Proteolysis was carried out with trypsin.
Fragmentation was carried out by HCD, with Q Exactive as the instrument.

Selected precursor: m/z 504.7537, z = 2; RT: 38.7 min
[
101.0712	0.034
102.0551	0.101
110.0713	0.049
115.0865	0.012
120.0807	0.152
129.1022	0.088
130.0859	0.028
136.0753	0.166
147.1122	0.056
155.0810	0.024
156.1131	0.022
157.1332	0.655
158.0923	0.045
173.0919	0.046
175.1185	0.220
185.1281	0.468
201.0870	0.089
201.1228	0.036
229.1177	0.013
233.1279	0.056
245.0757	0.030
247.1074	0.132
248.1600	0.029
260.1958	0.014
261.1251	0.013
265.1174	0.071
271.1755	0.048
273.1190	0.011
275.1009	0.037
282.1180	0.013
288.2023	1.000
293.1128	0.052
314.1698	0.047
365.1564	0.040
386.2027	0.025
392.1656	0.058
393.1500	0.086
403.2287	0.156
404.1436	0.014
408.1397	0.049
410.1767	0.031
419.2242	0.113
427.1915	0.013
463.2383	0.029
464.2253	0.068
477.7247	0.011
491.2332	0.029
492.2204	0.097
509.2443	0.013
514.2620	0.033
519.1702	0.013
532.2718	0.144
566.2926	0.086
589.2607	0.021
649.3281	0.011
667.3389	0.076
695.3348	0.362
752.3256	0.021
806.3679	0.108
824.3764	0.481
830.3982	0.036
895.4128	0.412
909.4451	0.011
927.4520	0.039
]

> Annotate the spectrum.
y1 +R at 175.12, y2 +L at 288.20, y3 +D at 403.23, y4 +E at 532.27, y5 +Y at 695.33, y6 +E at 824.38, y7 +A at 895.41, b2 +LA at 185.13, b3 +E at 314.17, y1-NH3 at 158.09, y2-NH3 at 271.18, y3-NH3 at 386.20, y4-H2O at 514.26, y6-H2O at 806.37, a2 at 157.13, int(AE-CO) at 173.09, int(AE) at 201.09, int(DL-CO) at 201.12, int(DL) at 229.12, int(ED) at 245.08, int(EY-CO) at 265.12, int(EY-H2O) at 275.10, int(EY) at 293.11, int(YED) at 408.14, imm(E) at 102.06, imm(Y) at 136.08

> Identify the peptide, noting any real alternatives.
LAEYEDLR (almost certain)

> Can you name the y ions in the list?
y1, y2, y3, y4, y5, y6 and y7.

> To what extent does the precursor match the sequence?
The deviation from the calculated m/z of 504.7535 is +0.5 ppm.